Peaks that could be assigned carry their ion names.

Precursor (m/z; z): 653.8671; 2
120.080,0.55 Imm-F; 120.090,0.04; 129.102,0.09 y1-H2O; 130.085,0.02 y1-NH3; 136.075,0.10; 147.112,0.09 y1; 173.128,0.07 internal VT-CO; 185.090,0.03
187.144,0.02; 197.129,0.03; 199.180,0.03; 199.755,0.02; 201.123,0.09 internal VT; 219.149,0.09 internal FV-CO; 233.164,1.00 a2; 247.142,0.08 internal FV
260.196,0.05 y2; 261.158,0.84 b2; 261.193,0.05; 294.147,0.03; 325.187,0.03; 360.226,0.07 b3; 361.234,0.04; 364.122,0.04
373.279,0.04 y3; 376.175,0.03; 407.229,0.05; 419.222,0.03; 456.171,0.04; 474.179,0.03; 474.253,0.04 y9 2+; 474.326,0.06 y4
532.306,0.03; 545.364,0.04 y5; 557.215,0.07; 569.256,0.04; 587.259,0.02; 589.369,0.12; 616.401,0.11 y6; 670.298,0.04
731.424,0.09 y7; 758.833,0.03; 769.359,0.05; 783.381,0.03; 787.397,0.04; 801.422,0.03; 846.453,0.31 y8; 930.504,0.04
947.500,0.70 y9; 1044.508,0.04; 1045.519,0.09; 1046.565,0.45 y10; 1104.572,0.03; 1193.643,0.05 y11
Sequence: LFVTN[Deamidated]DAATILK
Conf.: 99%
Modified residues: deamidation on N5; Elemental formula: C60H99N13O19; Error: +1.2 ppm; Share of listed intensity explained: 79%; Bonds covered: 11 of 11; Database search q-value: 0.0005; Residues the ladder does not order: none

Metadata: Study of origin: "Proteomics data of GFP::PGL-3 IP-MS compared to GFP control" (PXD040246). The sample was obtained from Caenorhabditis elegans. Sample conditions: material: embryos; treatment: heat stress (26 °C); extract: GFP-Trap immunoprecipitation. Digestion enzyme: trypsin. Note that the data were acquired on Orbitrap Exploris 480 with HCD fragmentation.